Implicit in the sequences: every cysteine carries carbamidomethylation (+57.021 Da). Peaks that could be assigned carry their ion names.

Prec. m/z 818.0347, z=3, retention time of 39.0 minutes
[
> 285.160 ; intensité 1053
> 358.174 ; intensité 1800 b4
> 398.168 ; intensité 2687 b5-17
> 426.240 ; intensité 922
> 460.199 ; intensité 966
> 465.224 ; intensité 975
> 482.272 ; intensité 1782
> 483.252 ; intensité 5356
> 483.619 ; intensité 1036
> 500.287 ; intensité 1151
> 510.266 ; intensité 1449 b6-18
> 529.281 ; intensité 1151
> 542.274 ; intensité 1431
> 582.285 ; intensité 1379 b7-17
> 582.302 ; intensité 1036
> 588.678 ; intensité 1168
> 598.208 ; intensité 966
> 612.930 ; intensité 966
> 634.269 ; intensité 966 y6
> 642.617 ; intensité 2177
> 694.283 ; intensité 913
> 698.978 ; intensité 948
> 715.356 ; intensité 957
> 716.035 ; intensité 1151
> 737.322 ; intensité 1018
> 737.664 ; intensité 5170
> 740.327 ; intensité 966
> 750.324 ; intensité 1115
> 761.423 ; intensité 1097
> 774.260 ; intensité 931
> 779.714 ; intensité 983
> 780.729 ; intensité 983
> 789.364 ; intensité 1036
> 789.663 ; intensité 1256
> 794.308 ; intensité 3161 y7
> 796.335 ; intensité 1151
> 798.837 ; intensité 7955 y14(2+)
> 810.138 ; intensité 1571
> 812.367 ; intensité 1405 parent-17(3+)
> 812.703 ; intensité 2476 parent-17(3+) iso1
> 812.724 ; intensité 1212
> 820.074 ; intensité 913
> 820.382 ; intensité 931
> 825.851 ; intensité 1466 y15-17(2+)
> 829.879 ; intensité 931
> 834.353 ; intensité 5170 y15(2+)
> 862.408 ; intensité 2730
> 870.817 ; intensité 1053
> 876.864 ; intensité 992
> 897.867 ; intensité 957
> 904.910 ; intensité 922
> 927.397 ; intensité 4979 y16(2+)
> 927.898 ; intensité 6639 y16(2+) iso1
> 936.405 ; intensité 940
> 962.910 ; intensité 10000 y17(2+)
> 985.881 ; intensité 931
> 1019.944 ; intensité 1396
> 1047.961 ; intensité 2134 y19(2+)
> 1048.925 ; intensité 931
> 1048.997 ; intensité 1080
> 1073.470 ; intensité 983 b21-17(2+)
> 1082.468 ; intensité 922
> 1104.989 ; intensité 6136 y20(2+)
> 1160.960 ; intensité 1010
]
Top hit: SGVNGIAWAPHSACHICTAGDDR, probability 90%
Mods: only the fixed ones
Monoisotopic mass: 2451.0808 Da
Precursor error: +0.6 ppm
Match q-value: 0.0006
Order not shown by the fragments: S1-V3, G5-I6, P10-I16, T18-R23

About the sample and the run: The sample is from Adineta vaga. Conditions of this sample: material: whole animal soluble protein extract. Digestion of the proteins employed trypsin. Tandem mass spectra were obtained on timsTOF Pro.